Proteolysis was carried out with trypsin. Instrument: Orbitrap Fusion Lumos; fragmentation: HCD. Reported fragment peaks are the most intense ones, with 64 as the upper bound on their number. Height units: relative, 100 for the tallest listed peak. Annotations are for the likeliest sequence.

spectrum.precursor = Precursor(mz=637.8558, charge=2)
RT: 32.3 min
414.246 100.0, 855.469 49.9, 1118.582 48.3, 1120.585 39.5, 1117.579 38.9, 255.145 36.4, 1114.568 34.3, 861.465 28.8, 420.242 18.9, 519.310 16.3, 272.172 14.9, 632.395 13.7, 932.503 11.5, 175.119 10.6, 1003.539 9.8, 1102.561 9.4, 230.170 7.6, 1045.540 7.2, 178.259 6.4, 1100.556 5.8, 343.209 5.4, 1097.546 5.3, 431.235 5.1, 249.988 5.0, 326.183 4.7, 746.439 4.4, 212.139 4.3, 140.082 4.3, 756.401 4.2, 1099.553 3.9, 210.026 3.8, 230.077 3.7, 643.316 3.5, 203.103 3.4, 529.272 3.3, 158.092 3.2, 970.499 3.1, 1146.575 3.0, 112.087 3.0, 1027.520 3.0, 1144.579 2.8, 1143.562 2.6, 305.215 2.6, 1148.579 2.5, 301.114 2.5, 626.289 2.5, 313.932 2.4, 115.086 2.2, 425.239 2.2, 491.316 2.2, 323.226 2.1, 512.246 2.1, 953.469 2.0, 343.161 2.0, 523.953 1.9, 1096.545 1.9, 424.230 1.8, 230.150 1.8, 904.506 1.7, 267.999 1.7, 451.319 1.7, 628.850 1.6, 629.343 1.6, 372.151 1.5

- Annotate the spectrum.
  y1 +R 175.119 | y2 +P 272.172 | y3 +A 343.209 | y4 +A 414.246 | y5 +D 529.272 | y6 +N 643.316 | y7 +L 756.401 | y8 +V 855.469 | b1 +(tmtpro)-D 420.242 | b2 +V 519.310 | b3 +L 632.395 | b4 +N 746.439 | b5 +D 861.465 | b6 +A 932.503 | b7 +A 1003.539 | y1-NH3 158.092 | y2-NH3 255.145 | y3-NH3 326.183 | y5-NH3 512.246 | y6-NH3 626.289 | a2 491.316 | a6 904.506 | precursor-H2O^2+ 628.850 | precursor-NH3^2+ 629.343 | int(ND) 230.077 | int(NDA) 301.114 | int(LND) 343.161 | int(NDAA) 372.151 | R-NH3 immonium 112.087 | tag ion 305.215

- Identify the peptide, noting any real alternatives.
  (tmtpro)-DVLNDAAPR
Match confidence: 0.99

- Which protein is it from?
  Glutamine--tRNA ligase (Qars1, Q8BML9), residues 559 to 567.

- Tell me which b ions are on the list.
  b1, b2, b3, b4, b5, b6 and b7.

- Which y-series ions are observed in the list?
  y1, y2, y3, y4, y5, y6, y7 and y8.

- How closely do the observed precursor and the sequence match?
  Theory gives m/z 637.8548; the error is then +1.5 ppm.